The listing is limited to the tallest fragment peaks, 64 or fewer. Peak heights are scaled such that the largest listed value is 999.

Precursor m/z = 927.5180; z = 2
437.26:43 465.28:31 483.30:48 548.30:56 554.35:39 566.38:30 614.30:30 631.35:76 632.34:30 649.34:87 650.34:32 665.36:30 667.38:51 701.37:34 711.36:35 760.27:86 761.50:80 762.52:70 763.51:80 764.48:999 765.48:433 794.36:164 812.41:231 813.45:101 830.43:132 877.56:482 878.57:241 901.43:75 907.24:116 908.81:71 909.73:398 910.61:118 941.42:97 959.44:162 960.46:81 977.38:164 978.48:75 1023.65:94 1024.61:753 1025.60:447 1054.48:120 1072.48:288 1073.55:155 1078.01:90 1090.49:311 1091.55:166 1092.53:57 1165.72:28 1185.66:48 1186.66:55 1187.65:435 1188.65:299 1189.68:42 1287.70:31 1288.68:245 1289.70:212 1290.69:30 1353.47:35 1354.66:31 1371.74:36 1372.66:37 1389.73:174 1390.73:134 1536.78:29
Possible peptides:
- LGFFTTYFLPLANTLK[Label:13C(6)15N(2)]	99%
PTMs: a heavy SILAC label on K16
Precursor mass error: -0.2 ppm
Bonds covered: 9 of 15
From protein: RRP12-like protein (RRP12, Q5JTH9)
Precursor neutral mass: 1853.021 Da
Order not shown by the fragments: L1-F3, P10-L11, N13-K16
Assigned peaks: 764.48 y7, 1024.61 y9, 877.56 y8, 1025.60 y9 isotope, 1187.65 y10, 765.48 y7 isotope, 1090.49 b9, 1188.65 y10 isotope, 1072.48 b9-H2O, 1288.68 y11, 878.57 y8 isotope, 812.41 b7-H2O, 1289.70 y11 isotope, 1389.73 y12, 1091.55 b9 isotope, 977.38 b8, 959.44 b8-H2O, 1073.55 b9-H2O isotope, 1390.73 y12 isotope, 830.43 b7, 813.45 b7-H2O isotope, 649.34 b6-H2O or y6-H2O, 960.46 b8-H2O isotope, 978.48 b8 isotope, 548.30 b5-H2O, 483.30 y4, 437.26 a4, 554.35 y5, 1372.66 y12-NH3, 566.38 b5, 1536.78 y13

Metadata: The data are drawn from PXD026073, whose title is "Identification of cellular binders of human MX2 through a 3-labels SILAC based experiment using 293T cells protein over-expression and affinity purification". Derived from Homo sapiens. The study searches for cellular proteins that bind the interferon-induced antiviral protein MX2 in human 293T cells. Tagged MX2, MX1, the MX2 R11-13A mutant, GFP or GFP fused to the MX2 amino-terminal domain, or empty vector were over-expressed in cells labelled by 3-plex SILAC, affinity purified, pooled and compared by binding protein ratios. The sample: strain: 293T; material: cell lysate; extract: streptavidin affinity purification. Peptides were generated by digestion with trypsin. Run on LTQ Orbitrap Velos. MS2 resolution: low (0.5 m/z tolerance).